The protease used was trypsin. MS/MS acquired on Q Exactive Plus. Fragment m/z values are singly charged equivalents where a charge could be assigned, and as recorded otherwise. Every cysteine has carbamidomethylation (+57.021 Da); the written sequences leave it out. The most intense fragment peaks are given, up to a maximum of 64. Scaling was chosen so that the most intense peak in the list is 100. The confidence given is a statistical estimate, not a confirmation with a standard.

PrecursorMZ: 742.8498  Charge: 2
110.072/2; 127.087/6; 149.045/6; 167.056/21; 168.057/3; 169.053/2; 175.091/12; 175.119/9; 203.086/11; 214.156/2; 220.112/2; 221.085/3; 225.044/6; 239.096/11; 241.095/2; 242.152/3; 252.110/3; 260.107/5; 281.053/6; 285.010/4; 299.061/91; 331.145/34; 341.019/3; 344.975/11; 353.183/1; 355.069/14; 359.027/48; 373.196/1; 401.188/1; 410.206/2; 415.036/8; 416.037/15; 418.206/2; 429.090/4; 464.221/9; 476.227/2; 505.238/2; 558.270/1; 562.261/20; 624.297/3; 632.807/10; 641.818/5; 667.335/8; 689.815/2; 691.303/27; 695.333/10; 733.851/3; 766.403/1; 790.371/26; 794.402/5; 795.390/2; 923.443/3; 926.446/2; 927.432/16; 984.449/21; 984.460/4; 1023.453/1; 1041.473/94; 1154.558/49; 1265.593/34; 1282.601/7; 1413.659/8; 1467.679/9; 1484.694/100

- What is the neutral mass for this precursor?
  Evaluating 2 × (m/z − 1.00728) gives 1483.685 Da.

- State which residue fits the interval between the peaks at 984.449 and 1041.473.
  Peak-to-peak difference 57.024; matches glycine (G), residue mass 57.021.

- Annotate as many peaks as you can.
  1484.694 (precursor); 1041.473 (y10); 1154.558 (y11); 1265.593 (y12-NH3); 331.145 (b3); 691.303 (y6); 790.371 (y7); 984.449 (y9); 562.261 (y5); 927.432 (y8); 175.091 (a2); 203.086 (b2); 695.333 (b7); 632.807 (y12-H2O++); 464.221 (y8++); 175.119 (y1); 667.335 (a7); 1413.659 (y13); 794.402 (b8); 641.818 (y12++); 260.107 (int. MQ); 733.851 (precursor-H2O++); 242.152 (int. QL); 923.443 (b9); 252.110 (int. GGH); 110.072 (immonium H); 505.238 (y4); 214.156 (int. QL-CO); 418.206 (y3); 558.270 (b6); 766.403 (a8)

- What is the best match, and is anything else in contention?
  AMQLGGHVEGSNER
Confidence in the match: 0.99

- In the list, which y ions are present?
  y1, y3, y4, y5, y6, y7, y8, y9, y10, y11, y12 and y13.

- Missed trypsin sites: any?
  Count: 0.